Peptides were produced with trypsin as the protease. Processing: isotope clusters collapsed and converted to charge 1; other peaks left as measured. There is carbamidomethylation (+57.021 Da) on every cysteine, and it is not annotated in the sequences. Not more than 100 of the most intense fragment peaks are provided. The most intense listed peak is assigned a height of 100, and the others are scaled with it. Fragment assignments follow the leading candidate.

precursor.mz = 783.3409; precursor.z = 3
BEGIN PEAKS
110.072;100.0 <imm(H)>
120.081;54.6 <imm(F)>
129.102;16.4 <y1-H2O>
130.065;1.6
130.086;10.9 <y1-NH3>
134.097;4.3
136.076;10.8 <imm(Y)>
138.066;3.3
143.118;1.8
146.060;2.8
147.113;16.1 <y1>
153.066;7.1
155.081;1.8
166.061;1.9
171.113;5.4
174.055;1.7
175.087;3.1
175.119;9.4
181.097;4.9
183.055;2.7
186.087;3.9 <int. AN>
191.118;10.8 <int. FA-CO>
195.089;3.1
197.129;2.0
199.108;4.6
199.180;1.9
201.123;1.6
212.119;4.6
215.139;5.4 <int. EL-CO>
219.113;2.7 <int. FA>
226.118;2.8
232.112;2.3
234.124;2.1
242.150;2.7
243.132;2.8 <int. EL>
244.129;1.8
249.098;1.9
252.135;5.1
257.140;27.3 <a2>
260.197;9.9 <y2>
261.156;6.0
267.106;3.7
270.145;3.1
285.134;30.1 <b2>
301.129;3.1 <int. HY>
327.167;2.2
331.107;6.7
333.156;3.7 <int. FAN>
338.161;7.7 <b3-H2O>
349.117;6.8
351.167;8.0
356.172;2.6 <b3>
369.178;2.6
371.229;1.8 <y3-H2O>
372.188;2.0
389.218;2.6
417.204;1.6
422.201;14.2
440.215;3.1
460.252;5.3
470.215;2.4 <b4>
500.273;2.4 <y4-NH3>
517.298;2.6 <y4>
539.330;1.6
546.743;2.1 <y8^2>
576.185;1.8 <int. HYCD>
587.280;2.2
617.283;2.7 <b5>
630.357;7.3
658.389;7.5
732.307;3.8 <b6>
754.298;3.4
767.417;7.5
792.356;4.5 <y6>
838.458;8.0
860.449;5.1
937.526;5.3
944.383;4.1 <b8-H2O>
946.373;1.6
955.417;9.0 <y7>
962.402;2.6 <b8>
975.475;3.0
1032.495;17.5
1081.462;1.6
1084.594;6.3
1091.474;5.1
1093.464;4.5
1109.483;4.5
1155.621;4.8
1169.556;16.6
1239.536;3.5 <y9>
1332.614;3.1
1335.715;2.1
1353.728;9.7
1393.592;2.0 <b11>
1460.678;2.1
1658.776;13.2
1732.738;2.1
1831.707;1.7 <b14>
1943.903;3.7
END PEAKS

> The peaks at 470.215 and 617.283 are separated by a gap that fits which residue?
That is a gap of 147.068, so it matches phenylalanine (F) (residue mass 147.068).

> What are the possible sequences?
HFANFDETFFHYCDQELK
Conf.: almost certain

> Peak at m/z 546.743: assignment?
The ion observed at m/z 546.743 is y8^2. It represents the last 8 residues (HYCDQELK), charge 2+.

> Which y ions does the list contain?
y1, y2, y4, y6, y7, y8 and y9.

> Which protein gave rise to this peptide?
SFRICE_004303 (LOC118270571, A0A2H1V2S5, Spodoptera frugiperda), residues 50 to 67 (other genes whose proteins hold it: 1).